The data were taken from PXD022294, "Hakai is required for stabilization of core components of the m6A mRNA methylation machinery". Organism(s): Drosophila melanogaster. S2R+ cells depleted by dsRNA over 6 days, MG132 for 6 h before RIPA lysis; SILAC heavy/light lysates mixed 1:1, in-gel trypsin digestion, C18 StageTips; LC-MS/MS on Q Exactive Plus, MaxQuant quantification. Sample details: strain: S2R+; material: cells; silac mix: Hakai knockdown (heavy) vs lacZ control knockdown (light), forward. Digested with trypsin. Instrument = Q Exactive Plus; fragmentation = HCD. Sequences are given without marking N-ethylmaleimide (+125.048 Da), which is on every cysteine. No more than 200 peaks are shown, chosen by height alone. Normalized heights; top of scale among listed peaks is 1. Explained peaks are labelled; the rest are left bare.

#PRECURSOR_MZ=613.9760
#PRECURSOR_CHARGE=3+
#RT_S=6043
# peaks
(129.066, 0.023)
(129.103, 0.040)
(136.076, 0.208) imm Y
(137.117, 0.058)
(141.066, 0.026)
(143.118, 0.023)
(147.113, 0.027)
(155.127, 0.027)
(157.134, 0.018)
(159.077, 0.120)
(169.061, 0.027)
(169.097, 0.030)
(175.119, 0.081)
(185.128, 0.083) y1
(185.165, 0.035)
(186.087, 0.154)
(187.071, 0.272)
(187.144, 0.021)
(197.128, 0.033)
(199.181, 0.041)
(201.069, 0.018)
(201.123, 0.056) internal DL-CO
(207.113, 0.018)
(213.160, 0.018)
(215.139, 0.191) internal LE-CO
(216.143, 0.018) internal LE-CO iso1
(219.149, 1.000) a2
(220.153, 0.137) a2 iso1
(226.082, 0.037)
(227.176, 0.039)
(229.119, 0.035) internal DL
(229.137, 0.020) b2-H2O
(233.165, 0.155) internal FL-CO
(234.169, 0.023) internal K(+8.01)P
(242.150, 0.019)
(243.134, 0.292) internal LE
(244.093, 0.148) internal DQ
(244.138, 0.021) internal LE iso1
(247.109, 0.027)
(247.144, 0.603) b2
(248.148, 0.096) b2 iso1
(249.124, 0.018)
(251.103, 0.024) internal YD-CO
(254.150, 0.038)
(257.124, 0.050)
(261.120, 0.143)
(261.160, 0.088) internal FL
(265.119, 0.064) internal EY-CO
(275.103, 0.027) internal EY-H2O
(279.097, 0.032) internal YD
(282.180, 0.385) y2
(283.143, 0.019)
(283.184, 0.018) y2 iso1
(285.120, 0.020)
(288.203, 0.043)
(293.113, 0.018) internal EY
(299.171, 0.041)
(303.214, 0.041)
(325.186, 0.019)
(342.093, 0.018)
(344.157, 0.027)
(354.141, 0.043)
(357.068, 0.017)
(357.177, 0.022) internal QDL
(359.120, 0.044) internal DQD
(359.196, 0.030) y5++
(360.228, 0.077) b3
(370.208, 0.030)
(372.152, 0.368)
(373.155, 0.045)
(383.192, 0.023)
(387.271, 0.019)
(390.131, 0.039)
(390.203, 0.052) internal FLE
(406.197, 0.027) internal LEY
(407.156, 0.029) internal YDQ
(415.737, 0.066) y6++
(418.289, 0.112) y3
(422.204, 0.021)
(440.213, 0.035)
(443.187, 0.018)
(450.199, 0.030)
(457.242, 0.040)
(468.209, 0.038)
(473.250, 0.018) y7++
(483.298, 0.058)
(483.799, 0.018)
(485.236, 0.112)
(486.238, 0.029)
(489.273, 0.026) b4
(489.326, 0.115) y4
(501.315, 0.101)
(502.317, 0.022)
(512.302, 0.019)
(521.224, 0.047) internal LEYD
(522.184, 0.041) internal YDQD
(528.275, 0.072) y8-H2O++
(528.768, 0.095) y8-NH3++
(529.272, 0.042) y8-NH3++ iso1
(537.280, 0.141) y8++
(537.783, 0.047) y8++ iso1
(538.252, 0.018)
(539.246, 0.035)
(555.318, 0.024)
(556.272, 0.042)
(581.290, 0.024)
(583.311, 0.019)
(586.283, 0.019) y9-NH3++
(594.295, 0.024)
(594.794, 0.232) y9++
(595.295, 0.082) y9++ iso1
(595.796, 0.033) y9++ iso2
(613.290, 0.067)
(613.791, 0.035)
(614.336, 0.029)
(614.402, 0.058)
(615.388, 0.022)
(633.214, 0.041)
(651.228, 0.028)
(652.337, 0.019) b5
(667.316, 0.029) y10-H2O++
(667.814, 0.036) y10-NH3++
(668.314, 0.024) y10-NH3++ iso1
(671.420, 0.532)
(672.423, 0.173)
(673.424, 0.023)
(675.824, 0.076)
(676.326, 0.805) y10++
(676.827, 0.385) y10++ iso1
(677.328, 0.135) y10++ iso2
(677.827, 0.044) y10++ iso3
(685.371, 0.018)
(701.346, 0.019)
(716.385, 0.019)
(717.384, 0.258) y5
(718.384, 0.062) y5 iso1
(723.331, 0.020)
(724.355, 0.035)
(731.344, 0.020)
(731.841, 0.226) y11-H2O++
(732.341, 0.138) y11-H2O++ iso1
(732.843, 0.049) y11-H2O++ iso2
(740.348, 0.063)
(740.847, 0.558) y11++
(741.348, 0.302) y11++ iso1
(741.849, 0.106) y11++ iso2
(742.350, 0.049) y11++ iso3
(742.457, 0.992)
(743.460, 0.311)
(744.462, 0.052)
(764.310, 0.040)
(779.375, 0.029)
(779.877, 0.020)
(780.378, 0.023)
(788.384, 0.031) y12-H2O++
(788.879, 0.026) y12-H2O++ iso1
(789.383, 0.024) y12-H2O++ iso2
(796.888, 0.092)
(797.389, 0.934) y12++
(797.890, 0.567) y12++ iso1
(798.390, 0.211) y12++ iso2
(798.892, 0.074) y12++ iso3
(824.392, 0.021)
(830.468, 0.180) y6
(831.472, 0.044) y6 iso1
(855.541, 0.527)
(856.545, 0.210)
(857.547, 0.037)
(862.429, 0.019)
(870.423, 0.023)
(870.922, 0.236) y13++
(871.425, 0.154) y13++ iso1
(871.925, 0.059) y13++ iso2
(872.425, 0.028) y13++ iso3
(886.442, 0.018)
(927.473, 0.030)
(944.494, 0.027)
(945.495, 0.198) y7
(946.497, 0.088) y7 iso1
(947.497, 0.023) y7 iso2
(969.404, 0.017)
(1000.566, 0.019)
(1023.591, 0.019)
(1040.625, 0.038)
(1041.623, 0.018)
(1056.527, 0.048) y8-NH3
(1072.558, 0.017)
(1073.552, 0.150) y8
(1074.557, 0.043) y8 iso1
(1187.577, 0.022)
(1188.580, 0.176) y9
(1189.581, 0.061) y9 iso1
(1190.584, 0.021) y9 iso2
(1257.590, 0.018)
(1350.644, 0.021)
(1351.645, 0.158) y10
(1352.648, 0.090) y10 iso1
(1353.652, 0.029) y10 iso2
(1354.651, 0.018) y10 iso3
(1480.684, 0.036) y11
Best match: VFLEYDQDLCAK(+8.01)PR(+10.01)
How sure: secure
Calculated mass: 1838.8992 Da
Error: +3.8 ppm
Backbone bonds with an ion: 13 of 13
Protein match: Sorting nexin 6, isoform B (Snx6, M9NDI3)
Location: 207-220
Species: Drosophila melanogaster